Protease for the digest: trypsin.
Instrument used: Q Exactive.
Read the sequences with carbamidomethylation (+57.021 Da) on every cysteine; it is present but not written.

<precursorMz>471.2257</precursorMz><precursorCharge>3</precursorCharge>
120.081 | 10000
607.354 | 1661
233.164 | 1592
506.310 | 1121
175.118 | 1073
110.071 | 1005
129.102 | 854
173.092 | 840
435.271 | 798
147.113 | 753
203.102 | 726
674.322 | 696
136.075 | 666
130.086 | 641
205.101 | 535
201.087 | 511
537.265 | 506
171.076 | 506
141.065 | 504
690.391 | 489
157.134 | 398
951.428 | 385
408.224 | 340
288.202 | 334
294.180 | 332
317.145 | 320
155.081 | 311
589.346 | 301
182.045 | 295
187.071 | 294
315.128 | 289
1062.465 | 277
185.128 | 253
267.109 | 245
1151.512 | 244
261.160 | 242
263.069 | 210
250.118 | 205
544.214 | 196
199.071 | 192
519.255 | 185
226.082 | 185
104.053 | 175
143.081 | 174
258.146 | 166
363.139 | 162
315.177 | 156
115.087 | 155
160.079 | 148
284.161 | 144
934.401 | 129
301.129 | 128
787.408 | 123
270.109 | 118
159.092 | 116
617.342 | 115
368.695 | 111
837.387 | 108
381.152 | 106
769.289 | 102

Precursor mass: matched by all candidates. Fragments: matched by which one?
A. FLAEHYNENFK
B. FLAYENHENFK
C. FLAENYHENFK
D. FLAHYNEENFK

Option C. Totals of matched b and y ions: 7 for A, 7 for B, 9 for C and 6 for D.

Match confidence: 99%
Labelled peaks: imm. F at 120.081, a2 at 233.164, imm. H at 110.071, y1-H2O at 129.102, internal-AE-CO at 173.092, y1 at 147.113, y5 at 674.322, imm. Y at 136.075, y1-NH3 at 130.086, internal-AE at 201.087, y4 at 537.265, internal-LA-CO at 157.134, y7 at 951.428, y3 at 408.224, y2 at 294.180, internal-AEN at 315.128, y8-H2O at 1062.465, internal-LA at 185.128, internal-HE at 267.109, y9 at 1151.512, b2 at 261.160, internal-ENYH at 544.214, y4-H2O at 519.255, internal-HEN-H2O at 363.139, y7-NH3 at 934.401, internal-YH at 301.129, y6 at 837.387, internal-HEN at 381.152